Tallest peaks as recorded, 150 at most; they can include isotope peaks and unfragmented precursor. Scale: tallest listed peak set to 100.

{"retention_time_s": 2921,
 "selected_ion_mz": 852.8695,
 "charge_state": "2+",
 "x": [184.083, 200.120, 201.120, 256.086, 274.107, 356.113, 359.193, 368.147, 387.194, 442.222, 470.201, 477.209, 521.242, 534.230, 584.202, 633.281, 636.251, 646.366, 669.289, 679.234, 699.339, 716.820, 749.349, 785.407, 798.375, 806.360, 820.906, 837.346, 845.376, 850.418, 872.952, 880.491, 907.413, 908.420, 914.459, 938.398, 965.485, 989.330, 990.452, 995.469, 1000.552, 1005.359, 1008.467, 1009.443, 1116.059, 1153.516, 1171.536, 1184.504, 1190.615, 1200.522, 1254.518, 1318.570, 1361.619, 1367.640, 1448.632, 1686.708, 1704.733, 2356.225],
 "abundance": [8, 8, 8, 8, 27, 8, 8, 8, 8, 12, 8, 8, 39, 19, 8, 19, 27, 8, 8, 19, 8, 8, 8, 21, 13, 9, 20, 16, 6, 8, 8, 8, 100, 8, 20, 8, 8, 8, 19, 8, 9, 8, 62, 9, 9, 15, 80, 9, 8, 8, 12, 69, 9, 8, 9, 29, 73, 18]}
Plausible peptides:
1) GTDIM[Oxidation]YTGTLDC[Carbamidomethyl]WR 99%
Chemical formula: C72H109N19O25S2
Calculated mass: 1703.7283 Da
Mass error: -2.3 ppm
Matched intensity: 48%
Bonds covered: 7 of 13
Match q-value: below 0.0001
Protein's organism: Mus musculus
Peak identities: 274.107 [b3], 387.194 [b4], 477.209 [TDIM[Oxidation] internal], 521.242 [y3], 534.230 [b5], 749.349 [y5], 837.346 [b8-H2O], 907.413 [y7], 908.420 [y7 iso1], 938.398 [b9-H2O], 990.452 [y8-H2O], 1008.467 [y8], 1153.516 [y9-H2O], 1171.536 [y9], 1318.570 [y10]

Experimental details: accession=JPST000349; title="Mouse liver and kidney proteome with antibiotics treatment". The origin of the sample is Mus musculus. Peptides were generated by digestion with trypsin. What were the spectra measured on? TripleTOF 5600.